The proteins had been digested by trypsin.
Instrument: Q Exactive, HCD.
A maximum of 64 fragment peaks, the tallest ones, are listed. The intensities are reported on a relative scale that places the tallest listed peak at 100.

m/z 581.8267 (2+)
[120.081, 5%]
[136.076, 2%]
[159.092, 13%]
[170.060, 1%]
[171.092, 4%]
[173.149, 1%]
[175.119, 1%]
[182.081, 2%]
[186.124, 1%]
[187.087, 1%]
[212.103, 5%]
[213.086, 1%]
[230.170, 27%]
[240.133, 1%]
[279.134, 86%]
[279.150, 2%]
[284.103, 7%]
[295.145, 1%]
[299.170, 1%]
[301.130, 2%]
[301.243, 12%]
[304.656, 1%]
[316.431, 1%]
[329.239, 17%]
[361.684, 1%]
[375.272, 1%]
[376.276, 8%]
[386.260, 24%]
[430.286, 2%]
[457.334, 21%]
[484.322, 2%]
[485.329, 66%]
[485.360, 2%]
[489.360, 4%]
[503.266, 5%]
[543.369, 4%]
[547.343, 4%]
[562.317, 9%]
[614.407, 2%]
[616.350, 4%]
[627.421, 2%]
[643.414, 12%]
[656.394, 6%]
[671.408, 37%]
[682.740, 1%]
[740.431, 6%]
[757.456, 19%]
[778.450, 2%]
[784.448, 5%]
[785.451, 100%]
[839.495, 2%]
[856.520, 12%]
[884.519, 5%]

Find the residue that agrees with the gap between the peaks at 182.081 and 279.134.
The gap equals 97.053 and corresponds to proline (P), which has a residue mass of 97.053.

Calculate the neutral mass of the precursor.
1161.639 Da. Working: subtract the proton mass 1.00728 from the m/z, then multiply by 2.

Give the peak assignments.
182.081 is y1, 279.134 is y2, 329.239 is b1, 386.260 is b2, 485.329 is b3, 671.408 is b4, 785.451 is b5, 884.519 is b6, 301.243 is a1, 457.334 is a3, 643.414 is a4, 757.456 is a5, 856.520 is a6, 301.130 is int WN, 136.076 is imm Y, 159.092 is imm W, 230.170 is tag ion

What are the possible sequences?
1. [TMT6plex]-VGVWNVPY (99%)

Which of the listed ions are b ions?
b1, b2, b3, b4, b5 and b6.

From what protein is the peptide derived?
Procollagen-lysine,2-oxoglutarate 5-dioxygenase 1 (PLOD1, Q02809), residues 443 to 450 (other genes whose proteins hold it: 2).